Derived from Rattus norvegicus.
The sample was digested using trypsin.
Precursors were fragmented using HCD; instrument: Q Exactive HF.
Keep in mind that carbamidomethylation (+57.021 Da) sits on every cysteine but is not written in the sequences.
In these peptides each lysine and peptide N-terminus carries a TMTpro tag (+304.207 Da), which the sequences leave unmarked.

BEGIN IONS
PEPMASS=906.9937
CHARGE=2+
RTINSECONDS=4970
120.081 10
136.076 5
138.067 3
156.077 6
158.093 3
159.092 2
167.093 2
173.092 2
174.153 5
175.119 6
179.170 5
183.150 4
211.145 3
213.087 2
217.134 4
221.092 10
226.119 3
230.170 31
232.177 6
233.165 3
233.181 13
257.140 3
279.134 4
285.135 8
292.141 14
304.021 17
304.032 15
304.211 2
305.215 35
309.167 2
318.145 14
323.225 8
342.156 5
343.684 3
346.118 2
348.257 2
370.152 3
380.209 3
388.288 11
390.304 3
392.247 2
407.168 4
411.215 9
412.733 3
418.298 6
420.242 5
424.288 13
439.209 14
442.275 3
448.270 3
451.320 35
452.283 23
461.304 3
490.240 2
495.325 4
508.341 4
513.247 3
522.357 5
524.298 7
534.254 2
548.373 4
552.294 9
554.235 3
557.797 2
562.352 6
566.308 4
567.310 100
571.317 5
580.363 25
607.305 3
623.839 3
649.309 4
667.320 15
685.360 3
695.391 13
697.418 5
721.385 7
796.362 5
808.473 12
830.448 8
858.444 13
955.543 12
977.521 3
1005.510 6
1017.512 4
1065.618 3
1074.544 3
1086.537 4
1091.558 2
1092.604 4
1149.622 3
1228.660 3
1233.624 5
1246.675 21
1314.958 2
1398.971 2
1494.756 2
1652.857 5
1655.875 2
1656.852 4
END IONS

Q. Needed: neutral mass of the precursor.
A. The m/z less the proton mass (1.00728), all multiplied by 2, is 1811.973 Da.

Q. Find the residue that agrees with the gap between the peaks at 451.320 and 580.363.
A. gap=129.043; residue=glutamate (E); residue mass=129.043

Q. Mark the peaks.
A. y1 (451.320), y2 (580.363), y3 (695.391), y4 (808.473), y5 (955.543), y6 (1092.604), y7 (1149.622), y8 (1246.675), y8 2+ (623.839), b1 (452.283), b2 (567.310), b4 (721.385), b5 (858.444), b6 (1005.510), b8 (1233.624), y2-H2O (562.352), y7-H2O 2+ (566.308), y8-H2O (1228.660), a1 (424.288), a5 (830.448), a6 (977.521), internal-DP (213.087), internal-HF-CO (257.140), internal-HF (285.135), internal-PGH (292.141), internal-GHF (342.156), internal-DPGH (407.168), internal-PGHF (439.209), internal-HFLD (513.247), internal-PGHFL (552.294), internal-PGHFLD (667.320), immonium F (120.081), tag ion (305.215)

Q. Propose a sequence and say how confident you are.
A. FDPGHFLDEK 99%